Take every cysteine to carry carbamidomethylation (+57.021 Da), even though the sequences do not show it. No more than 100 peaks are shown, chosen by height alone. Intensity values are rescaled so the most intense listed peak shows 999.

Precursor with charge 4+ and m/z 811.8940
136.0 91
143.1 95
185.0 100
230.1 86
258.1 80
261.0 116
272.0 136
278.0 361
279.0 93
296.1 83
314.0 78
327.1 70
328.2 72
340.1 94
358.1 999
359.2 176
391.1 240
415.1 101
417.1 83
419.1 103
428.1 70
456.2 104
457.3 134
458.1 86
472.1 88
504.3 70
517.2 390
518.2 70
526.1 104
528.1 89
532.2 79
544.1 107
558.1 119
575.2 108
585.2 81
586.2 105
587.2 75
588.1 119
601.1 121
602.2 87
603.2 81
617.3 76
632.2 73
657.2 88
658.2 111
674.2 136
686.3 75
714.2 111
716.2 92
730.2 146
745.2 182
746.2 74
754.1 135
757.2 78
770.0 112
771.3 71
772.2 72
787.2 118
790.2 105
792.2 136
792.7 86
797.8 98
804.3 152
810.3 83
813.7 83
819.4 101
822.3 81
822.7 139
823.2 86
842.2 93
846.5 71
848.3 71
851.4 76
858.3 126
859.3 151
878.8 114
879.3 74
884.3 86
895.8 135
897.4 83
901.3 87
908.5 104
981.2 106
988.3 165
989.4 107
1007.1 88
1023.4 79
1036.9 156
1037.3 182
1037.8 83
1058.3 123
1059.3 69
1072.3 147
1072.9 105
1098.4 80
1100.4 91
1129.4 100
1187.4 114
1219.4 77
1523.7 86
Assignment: AAEMGDVAIVDFVGIIPSETEGEEAQEVPGGK
Probability correct: 99%
Alternatives: none
Modified residues: none
Formula: C140H222N34O52S
Precursor error: -0.7 ppm
Share of listed intensity explained: 30%
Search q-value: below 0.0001
Protein match: Trigger factor (tig, Q118P4)
Residues: 165-196
Neutral mass: 3243.547 Da
Residues whose order the peaks leave open: M4-D6, V10-D11, V13-I15, P17-S18, E19-E21, G22-A25, G30-K32
Assigned peaks: 143.1 (b2), 261.0 (y3), 272.0 (b3), 340.1 (y4-18), 358.1 (y4), 359.2 (y4 13C), 457.3 (y5), 575.2 (b6), 586.2 (y6), 674.2 (b7), 714.2 (y7), 730.2 (y14^2), 745.2 (b8), 746.2 (b8 13C), 822.7 (y16^2), 858.3 (b9), 878.8 (y17^2), 897.4 (y9-17), 1072.3 (b11), 1072.9 (b21^2), 1100.4 (y11), 1219.4 (b12)

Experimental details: Taxonomy: Trichodesmium erythraeum IMS101. Sample details: strain: IMS101. Digestion protease: trypsin. These spectra were measured on Orbitrap Fusion. MS2 resolution: low (0.5 m/z tolerance).